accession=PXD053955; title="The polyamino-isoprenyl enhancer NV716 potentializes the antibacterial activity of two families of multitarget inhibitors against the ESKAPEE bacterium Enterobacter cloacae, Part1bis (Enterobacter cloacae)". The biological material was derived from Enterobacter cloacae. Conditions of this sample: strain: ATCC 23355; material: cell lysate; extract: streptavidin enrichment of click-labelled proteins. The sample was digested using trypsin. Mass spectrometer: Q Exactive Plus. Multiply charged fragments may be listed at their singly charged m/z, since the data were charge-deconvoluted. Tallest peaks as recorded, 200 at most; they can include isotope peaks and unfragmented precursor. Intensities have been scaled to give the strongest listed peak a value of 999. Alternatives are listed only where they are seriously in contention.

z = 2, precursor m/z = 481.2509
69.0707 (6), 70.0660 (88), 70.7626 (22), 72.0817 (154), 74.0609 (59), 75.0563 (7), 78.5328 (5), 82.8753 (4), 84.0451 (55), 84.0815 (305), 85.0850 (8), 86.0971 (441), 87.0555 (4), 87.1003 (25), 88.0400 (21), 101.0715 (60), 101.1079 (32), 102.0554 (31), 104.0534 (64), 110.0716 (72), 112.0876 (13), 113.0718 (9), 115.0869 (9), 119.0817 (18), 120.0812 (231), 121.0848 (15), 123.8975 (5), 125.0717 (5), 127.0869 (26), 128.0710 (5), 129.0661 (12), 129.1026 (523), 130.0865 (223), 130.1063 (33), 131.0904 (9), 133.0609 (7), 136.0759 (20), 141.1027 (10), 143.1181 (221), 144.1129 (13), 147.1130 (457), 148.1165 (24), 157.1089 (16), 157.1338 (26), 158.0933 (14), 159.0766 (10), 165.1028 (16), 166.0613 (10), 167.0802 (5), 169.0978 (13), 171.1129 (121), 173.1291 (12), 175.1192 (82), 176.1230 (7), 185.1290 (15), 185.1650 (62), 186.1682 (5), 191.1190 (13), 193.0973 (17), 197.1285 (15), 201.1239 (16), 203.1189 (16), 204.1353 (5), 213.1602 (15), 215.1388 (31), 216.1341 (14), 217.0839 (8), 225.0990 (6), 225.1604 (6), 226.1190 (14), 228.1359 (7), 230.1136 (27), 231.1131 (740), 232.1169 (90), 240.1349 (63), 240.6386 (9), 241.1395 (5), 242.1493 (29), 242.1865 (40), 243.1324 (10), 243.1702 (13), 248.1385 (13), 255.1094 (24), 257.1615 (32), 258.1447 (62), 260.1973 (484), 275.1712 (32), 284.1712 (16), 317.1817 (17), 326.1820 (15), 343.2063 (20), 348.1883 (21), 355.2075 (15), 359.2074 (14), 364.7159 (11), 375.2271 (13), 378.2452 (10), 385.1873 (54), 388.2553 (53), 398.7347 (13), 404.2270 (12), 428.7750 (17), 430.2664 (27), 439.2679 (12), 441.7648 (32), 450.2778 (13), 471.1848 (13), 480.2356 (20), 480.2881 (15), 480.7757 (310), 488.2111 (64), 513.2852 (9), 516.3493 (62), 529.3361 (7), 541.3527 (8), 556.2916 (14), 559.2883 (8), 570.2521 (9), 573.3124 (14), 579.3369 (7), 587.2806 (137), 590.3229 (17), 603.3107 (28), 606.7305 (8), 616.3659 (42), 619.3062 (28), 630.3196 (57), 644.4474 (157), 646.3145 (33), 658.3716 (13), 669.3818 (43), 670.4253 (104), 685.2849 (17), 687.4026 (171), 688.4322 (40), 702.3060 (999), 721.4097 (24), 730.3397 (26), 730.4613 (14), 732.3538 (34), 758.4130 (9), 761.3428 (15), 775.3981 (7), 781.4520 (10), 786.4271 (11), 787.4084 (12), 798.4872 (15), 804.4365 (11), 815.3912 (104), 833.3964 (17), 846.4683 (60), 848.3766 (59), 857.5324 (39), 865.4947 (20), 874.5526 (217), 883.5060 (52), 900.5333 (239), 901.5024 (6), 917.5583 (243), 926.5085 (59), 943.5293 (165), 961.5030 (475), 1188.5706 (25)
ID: (carb)-NSTQIDLK
Posterior probability: 0.65
Not ruled out: DRSEVDLK (prob. 0.15)
Precursor neutral mass: 960.487 Da
Matched peaks, assuming the first: 147.1130 -> y1, 260.1973 -> y2, 375.2271 -> y3, 616.3659 -> y5, 359.2074 -> y6²⁺, 587.2806 -> b5, 702.3060 -> b6, 815.3912 -> b7, 129.1026 -> y1-H2O, 130.0865 -> y1-NH3, 242.1865 -> y2-H2O, 243.1702 -> y2-NH3, 570.2521 -> b5-NH3, 685.2849 -> b6-NH3, 559.2883 -> a5, 961.5030 -> prec, 74.0609 -> T immonium, 84.0451 -> Q-NH3 immonium, 84.0815 -> K-NH3 immonium, 86.0971 -> L/I immonium, 87.0555 -> N immonium, 88.0400 -> D immonium, 101.0715 -> Q immonium, 101.1079 -> K immonium, 85.0850 -> K-NH3 immonium iso1, 87.1003 -> L/I immonium iso1, 130.1063 -> y1-H2O iso1, 131.0904 -> y1-NH3 iso1, 148.1165 -> y1 iso1